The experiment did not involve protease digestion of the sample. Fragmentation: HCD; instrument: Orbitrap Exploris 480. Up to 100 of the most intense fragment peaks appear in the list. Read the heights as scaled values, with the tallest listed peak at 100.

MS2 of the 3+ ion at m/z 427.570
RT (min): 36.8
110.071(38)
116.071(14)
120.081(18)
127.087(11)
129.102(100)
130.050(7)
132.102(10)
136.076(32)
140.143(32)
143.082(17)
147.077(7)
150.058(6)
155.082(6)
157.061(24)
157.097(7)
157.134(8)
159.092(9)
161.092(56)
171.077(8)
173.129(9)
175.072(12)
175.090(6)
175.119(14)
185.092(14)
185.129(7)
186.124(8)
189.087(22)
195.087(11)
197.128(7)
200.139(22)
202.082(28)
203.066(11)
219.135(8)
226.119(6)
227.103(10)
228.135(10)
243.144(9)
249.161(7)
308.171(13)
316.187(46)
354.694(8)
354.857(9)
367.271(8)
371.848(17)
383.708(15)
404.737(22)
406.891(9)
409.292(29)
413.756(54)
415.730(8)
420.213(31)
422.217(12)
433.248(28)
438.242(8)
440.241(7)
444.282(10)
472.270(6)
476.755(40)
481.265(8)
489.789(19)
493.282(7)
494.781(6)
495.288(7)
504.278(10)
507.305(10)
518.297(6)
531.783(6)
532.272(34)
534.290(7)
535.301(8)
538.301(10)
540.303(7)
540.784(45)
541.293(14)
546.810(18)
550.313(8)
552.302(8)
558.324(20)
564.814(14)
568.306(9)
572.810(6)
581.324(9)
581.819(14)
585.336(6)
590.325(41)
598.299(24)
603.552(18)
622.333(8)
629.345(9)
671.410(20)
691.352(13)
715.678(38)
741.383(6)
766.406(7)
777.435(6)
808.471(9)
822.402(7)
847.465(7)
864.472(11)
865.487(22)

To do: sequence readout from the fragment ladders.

Given a precursor m/z of 427.570 and a charge of 3+, the neutral mass equals 1279.688 Da.

Stepping through the y ions from the C-terminus, beginning from water plus a proton (19.018):
y1 132.102: +113.084 = L/I
y2 219.135: +87.033 = S
y3 316.187: +97.052 = P
y4 444.282: +128.095 = K
y5 558.324: +114.042 = N
y6 671.410: +113.086 = L/I
y7 808.471: +137.061 = H
y8 865.487: +57.016 = G
Between the last y ion and the whole peptide (MH+): 415.21 = an unread stretch

What the steps support is [gap 415.21]GHLNKPSL; they leave the rest open. Each L may be isoleucine.

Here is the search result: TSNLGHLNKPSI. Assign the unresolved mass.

Gap 415.21 -> TSNL (415.207)
Calculated mass 1279.688 Da; observed 1279.688 Da.

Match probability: 99%
Labelled peaks: 110.071 immonium H | 132.102 y1 | 161.092 a2 | 171.077 b2-H2O | 189.087 b2 | 219.135 y2 | 308.171 int LGH | 316.187 y3 | 404.737 y7++ | 422.217 int NLGH | 433.248 y8++ | 444.282 y4 | 489.789 y9++ | 531.783 b10++ | 538.301 y10-NH3++ | 541.293 y5-NH3 | 546.810 y10++ | 558.324 y5 | 581.324 y11-H2O++ | 581.819 y11-NH3++ | 590.325 y11++ | 671.410 y6 | 808.471 y7 | 865.487 y8